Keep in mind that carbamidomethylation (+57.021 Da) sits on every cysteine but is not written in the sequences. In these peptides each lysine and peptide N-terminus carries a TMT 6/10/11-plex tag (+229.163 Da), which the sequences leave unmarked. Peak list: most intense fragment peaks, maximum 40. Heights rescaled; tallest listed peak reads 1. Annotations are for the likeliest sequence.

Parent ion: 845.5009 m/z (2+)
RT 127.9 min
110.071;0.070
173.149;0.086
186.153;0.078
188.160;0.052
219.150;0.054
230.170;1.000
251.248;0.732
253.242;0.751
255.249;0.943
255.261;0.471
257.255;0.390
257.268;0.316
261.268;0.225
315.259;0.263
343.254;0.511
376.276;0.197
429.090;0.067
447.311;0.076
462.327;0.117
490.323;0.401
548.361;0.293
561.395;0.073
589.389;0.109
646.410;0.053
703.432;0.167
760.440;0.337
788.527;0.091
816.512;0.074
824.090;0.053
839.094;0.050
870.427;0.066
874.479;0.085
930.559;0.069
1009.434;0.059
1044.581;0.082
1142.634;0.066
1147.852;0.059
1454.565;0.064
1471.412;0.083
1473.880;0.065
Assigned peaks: 376.276 is y1 +K, 447.311 is y2 +A, 548.361 is y3 +T, 760.440 is y5 +PD, 874.479 is y6 +N, 1044.581 is y8 +GL, 343.254 is b1 +I, 490.323 is b2 +F, 589.389 is b3 +V, 646.410 is b4 +G, 703.432 is b5 +G, 816.512 is b6 +L, 930.559 is b7 +N, 1142.634 is b9 +PD, 315.259 is a1, 462.327 is a2, 561.395 is a3, 230.170 is tag ion
Candidates:
1. IFVGGLNPDTAK (prob. 0.99)
Modified residues: only the fixed ones | Mass error: +0.3 ppm | Intensity explained: 45% | Source protein: Heterogeneous nuclear ribonucleoprotein A/B (A0A3Q2DCI7) | Residues: 149-160 | Organism: Cyprinodon variegatus | Observed mass: 1688.987 Da

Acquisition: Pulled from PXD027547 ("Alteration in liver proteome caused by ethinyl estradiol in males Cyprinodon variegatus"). Taxonomy: Cyprinodon variegatus. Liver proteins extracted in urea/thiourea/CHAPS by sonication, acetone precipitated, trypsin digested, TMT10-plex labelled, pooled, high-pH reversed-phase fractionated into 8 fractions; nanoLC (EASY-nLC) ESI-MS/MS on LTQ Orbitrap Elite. The protease used was trypsin. Mass spectrometer used: LTQ Orbitrap Elite.